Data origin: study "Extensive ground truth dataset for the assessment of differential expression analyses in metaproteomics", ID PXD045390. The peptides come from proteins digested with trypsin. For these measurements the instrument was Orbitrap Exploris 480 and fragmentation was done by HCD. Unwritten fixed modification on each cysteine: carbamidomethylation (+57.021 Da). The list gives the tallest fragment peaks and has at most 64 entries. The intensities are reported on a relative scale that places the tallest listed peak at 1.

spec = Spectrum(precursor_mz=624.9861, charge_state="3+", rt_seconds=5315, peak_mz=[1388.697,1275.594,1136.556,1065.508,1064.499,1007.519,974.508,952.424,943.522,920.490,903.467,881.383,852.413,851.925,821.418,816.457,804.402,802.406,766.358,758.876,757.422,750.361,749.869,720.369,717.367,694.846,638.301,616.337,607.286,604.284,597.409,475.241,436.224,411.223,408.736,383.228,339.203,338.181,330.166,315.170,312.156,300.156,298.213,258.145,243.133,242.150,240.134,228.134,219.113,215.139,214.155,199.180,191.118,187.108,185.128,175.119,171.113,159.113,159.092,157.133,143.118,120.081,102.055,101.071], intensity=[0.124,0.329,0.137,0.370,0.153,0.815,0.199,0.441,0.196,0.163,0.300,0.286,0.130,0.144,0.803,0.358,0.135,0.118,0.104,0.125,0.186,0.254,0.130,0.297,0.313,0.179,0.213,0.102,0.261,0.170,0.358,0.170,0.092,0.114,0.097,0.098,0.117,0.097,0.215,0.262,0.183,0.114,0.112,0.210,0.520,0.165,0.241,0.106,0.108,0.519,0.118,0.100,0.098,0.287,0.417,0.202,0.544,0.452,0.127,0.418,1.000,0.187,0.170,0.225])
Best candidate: AVSVQLGDEASVLEHYR
Est. probability: 99%
Next best: none in contention
Mods: none
Bond coverage: 12 of 16
Stretches of unproven order: A1-V2, G7-E9, S11-V12
Peaks accounted for:
m/z 143.118: a_2
m/z 171.113: b_2
m/z 1275.594: y_11
m/z 717.367: y_5
m/z 903.467: y_7
m/z 750.361: y_13-NH3++
m/z 240.134: b_3-H2O
m/z 101.071: imm. Q
m/z 638.301: y_11++
m/z 258.145: b_3
m/z 175.119: y_1
m/z 974.508: y_8
m/z 694.846: y_12++
m/z 604.284: y_4
m/z 102.055: imm. E
m/z 475.241: y_3
m/z 851.925: y_15++
m/z 749.869: y_13-H2O++
m/z 758.876: y_13++
m/z 339.203: b_4-H2O
m/z 338.181: y_2
Likely interfering peptide: LESVTLDM[Oxidation]LGR/2 at m/z 625.32, with b_2 243.133, b_3 330.166, y_5 607.286, y_6 720.369, y_7 821.418, y_8 920.490, y_9 1007.519, y_10 1136.556